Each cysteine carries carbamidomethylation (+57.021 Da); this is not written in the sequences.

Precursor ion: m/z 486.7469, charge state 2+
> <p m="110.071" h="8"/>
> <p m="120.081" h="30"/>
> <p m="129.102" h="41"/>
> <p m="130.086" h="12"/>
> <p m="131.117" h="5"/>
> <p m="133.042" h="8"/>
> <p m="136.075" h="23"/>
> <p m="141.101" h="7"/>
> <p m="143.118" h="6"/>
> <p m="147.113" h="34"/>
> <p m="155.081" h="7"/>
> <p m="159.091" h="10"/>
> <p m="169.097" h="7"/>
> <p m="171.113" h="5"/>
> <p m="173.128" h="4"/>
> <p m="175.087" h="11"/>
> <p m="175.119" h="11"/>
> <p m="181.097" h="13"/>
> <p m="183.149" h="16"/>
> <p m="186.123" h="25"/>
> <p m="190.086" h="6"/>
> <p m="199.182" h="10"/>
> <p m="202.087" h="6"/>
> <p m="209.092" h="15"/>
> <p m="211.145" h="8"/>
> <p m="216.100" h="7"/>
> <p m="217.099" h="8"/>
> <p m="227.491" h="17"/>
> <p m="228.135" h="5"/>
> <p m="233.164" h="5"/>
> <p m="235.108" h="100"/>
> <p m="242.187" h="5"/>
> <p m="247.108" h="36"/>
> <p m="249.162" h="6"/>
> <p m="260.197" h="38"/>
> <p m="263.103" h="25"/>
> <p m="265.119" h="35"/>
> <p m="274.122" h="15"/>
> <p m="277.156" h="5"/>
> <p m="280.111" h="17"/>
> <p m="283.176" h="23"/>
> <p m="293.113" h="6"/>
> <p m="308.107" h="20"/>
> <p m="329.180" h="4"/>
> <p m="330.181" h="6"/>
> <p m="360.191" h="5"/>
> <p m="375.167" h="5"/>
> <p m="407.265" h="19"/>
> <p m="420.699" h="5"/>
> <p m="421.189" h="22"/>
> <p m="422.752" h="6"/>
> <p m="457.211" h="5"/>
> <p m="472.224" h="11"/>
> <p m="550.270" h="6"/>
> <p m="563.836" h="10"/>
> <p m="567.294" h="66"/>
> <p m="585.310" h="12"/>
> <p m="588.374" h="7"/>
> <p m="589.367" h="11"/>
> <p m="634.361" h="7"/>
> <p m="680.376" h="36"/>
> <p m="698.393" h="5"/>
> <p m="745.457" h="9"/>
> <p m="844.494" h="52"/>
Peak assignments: 147.113 [y1] | 260.197 [y2] | 407.265 [y3] | 567.294 [y4] | 680.376 [y5] | 293.113 [b2] | 129.102 [y1-18] | 130.086 [y1-17] | 242.187 [y2-18] | 550.270 [y4-17] | 265.119 [a2] | 421.189 [internal-ICF] | 120.081 [Imm-F] | 133.042 [Imm-C(cam)] | 136.075 [Imm-Y]
Candidate: EYICFLK
Probability: 99%
Modifications: only the fixed ones | Explained intensity: 38% | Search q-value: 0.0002 | From protein: Keratin, type II cytoskeletal 78 (KRT78, A6QNX5)

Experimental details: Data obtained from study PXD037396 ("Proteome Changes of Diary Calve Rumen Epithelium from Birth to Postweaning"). The sample originates from Bos taurus. Recorded for this sample: strain: Holstein; material: rumen epithelium. Digestion was done with trypsin. MS/MS on Q Exactive HF, fragmentation by HCD.